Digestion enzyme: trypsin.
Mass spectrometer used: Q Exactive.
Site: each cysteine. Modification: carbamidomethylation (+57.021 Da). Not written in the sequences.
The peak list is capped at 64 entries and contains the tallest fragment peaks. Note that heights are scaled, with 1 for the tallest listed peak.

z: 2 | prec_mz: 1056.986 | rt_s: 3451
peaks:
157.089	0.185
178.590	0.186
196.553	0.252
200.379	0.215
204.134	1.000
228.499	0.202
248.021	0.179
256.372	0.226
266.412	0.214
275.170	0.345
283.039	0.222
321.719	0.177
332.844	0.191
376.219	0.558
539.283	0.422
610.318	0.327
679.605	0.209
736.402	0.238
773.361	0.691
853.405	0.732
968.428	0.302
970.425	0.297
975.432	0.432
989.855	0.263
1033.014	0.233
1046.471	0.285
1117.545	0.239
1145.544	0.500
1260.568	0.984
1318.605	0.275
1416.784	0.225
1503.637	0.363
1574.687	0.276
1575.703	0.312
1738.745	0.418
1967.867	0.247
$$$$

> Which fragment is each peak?
204.134 -> y2; 275.170 -> y3; 376.219 -> y4; 539.283 -> y5; 610.318 -> y6; 773.361 -> b7; 853.405 -> y9; 968.428 -> y10; 975.432 -> b9; 1046.471 -> b10; 1117.545 -> a11; 1145.544 -> b11; 1260.568 -> b12; 1503.637 -> b15; 1574.687 -> b16; 1575.703 -> b16 13C

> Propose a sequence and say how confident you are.
IMRGEADAMAVDGGEAYTAGK
Confidence: 99%

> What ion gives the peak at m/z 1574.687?
The peak at m/z 1574.687 is b16: the first 16 residues (IMRGEADAMAVDGGEA), charge 1+.

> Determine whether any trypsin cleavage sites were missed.
Yes, 1: after R3.

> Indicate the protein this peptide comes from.
Serotransferrin (Tf, F2YLA1), residues 383 to 403; it is shared, with other genes numbering 2.